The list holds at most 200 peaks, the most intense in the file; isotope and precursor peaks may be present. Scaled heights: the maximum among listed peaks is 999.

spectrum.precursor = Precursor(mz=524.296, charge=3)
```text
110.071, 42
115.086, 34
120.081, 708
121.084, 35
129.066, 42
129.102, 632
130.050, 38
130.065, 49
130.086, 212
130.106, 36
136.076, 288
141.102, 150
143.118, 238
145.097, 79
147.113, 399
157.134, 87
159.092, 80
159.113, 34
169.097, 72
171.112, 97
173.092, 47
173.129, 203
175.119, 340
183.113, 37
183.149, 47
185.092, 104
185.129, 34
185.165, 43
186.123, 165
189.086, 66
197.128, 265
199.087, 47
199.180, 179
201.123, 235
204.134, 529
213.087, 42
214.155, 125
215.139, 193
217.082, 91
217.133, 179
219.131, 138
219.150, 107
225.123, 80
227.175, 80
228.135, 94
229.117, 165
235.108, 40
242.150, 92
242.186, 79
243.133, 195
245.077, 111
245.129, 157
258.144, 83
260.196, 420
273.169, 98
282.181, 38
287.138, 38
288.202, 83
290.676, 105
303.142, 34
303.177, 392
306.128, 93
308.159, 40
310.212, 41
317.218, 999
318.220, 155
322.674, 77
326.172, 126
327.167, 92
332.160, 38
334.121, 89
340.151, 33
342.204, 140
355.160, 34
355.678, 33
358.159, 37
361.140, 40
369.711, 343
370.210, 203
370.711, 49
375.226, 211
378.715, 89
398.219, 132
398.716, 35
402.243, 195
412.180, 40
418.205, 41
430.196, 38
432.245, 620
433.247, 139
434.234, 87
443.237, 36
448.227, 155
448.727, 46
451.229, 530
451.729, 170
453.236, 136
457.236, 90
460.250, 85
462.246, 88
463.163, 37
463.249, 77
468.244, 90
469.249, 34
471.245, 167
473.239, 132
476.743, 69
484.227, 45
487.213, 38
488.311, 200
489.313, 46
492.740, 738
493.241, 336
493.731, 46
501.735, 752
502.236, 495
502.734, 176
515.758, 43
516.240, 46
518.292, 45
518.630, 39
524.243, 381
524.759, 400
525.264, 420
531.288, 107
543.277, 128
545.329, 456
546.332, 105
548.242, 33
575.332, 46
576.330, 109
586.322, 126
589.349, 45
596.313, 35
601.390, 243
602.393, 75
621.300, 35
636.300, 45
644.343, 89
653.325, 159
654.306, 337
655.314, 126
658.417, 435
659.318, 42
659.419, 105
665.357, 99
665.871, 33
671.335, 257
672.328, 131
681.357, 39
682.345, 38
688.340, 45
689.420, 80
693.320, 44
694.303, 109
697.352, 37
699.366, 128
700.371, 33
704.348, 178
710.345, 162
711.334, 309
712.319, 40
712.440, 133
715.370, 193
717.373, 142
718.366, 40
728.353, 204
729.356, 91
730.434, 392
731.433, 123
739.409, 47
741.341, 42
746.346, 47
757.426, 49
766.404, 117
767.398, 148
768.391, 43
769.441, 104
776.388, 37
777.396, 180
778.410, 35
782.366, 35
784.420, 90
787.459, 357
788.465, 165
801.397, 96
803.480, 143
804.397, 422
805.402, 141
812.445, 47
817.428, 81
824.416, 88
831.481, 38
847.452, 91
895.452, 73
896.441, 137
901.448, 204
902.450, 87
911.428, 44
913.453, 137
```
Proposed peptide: QIKDEGIELID(+57.02)LK (prob. 70%); else other (prob. 30%)
Fragment assignments:
* 129.102 = y_1-H2O
* 130.086 = y_1-NH3
* 147.113 = y_1
* 214.155 = a_2
* 225.123 = b_2-NH3
* 242.150 = b_2
* 242.186 = y_2-H2O
* 260.196 = y_2
* 273.169 = y_4^2
* 327.167 = b_6-H2O^2
* 430.196 = internal-KDEG
* 432.245 = y_3
* 433.247 = y_3+i
* 448.227 = b_8-H2O^2
* 448.727 = b_8-H2O^2+i
* 457.236 = b_8^2
* 468.244 = b_4-NH3
* 469.249 = b_4-NH3+i
* 518.292 = precursor-H2O^3
* 518.630 = precursor-H2O^3+i
* 545.329 = y_4
* 546.332 = y_4+i
* 653.325 = b_6-H2O
* 654.306 = b_6-NH3
* 655.314 = b_6-NH3+i
* 658.417 = y_5
* 659.419 = y_5+i
* 671.335 = b_6
* 766.404 = b_7-H2O
* 767.398 = b_7-NH3
* 769.441 = y_6-H2O
* 784.420 = b_7
* 787.459 = y_6
* 788.465 = y_6+i
* 895.452 = b_8-H2O
* 896.441 = b_8-NH3
* 913.453 = b_8

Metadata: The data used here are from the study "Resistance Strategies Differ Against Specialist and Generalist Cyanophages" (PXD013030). Conditions of this sample: organism: Synechococcus; treatment: uninfected. Proteins were cut into peptides with trypsin. MS2 spectra: HCD, acquired on Q Exactive.